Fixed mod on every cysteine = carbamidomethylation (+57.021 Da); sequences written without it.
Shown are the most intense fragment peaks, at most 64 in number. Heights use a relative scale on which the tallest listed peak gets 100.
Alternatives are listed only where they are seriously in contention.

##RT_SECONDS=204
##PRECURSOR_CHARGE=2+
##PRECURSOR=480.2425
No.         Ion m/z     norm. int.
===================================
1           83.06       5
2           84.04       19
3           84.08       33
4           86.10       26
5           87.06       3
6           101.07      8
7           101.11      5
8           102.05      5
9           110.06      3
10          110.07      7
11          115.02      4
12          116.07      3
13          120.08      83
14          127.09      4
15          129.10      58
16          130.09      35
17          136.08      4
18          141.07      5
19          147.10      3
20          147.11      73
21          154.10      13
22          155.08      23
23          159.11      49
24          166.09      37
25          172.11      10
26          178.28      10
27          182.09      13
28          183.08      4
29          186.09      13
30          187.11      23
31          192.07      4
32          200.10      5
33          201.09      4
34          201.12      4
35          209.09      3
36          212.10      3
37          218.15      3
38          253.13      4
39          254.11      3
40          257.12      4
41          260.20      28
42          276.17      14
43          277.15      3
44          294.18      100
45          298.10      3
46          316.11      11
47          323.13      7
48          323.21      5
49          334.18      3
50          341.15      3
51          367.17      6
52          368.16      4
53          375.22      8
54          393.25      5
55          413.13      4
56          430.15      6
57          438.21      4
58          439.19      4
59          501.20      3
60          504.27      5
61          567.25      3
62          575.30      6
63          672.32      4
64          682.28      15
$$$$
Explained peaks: {"147.11": "y1+", "260.20": "y2+", "375.22": "y3+", "504.27": "y4+", "575.30": "y5+", "200.10": "b2+", "129.10": "y1-H2O+", "130.09": "y1-NH3+", "672.32": "y6-NH3+", "182.09": "b2-H2O+", "183.08": "b2-NH3+", "253.13": "b3-H2O+", "254.11": "b3-NH3+", "367.17": "b4-H2O+", "368.16": "b4-NH3+", "438.21": "b5-H2O+", "439.19": "b5-NH3+", "567.25": "b6-H2O+", "682.28": "b7-H2O+", "101.07": "a1+", "172.11": "a2+", "257.12": "AAN internal", "298.10": "AED-H2O internal", "316.11": "AED internal", "430.15": "NAED internal", "84.04": "imm. E-H2O", "84.08": "imm. K-NH3", "86.10": "imm. L/I", "87.06": "imm. N", "101.11": "imm. K", "102.05": "imm. E"}
Rank 1: QAANAEDIK
Match confidence: firm
PTMs: none
Bonds covered: 6 of 8
Source protein: Nucleobindin-1 (NUCB1, Q02818)
Position in protein: 73-81
Termini: one end was not made by the enzyme
Stretches of unproven order: Q1-A2, A3-N4

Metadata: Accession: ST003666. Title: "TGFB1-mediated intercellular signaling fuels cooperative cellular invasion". Sample origin: Homo sapiens. Conditions of this sample: material: conditioned medium; strain: follower subpopulation. Digestion: trypsin. Precursors were fragmented using HCD; instrument: Thermo Orbitrap Fusion Lumos Tribrid.